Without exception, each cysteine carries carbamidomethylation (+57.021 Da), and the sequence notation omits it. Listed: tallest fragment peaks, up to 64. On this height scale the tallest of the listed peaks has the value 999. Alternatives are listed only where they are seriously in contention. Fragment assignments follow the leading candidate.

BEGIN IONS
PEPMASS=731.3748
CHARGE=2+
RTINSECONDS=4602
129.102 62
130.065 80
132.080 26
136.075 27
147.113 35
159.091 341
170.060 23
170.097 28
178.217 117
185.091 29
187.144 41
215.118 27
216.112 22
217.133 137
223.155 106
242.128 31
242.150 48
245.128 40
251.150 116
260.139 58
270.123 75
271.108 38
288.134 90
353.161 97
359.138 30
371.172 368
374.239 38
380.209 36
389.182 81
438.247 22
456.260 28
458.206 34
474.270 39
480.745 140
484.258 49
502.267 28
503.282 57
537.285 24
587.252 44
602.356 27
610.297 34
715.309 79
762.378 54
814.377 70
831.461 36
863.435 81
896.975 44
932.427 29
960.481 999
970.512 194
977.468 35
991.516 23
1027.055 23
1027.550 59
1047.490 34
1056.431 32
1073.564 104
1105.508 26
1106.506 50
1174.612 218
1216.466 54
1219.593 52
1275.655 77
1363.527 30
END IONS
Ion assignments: {"y1 +K": 147.11, "y3 +QV": 374.24, "y4 +E": 503.28, "y5 +V": 602.36, "y6 +C": 762.38, "y7 +T": 863.44, "y8 +P": 960.48, "y8^2": 480.75, "y9 +L": 1073.56, "y9^2": 537.29, "y10 +T": 1174.61, "y11 +T": 1275.66, "b2 +WT": 288.13, "b3 +T": 389.18, "b4 +L": 502.27, "y1-H2O": 129.10, "b2-H2O": 270.12, "b3-H2O": 371.17, "b4-H2O": 484.26, "a2": 260.14, "a4": 474.27, "int PTC": 359.14, "int PTCV": 458.21, "int PTCVE": 587.25, "int PTCVEQ": 715.31, "imm(W)": 159.09}
Top candidate: WTTLPTCVEQVK
Chance of being right: 99%
Modified residues: only the fixed ones
Chemical formula: C65H104N16O20S
Theoretical neutral mass: 1460.7334 Da
Precursor mass error: +1.2 ppm
Share of listed intensity explained: 62%
Organism: Macaca mulatta
Neutral mass: 1460.735 Da
Stretches of unproven order: Q10-V11

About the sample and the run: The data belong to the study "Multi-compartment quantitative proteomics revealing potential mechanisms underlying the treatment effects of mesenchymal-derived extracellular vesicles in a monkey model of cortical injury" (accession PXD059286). Source organism: Macaca mulatta. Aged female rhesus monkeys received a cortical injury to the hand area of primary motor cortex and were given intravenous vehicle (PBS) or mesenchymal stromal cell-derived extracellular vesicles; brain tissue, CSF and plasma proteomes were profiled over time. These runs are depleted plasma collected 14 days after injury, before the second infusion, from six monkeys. The sample: material: depleted plasma; health: cortical injury of primary motor cortex; time: 14 days after injury (before second infusion). The protease used was trypsin. Recorded with HCD fragmentation (instrument: Orbitrap Fusion Lumos).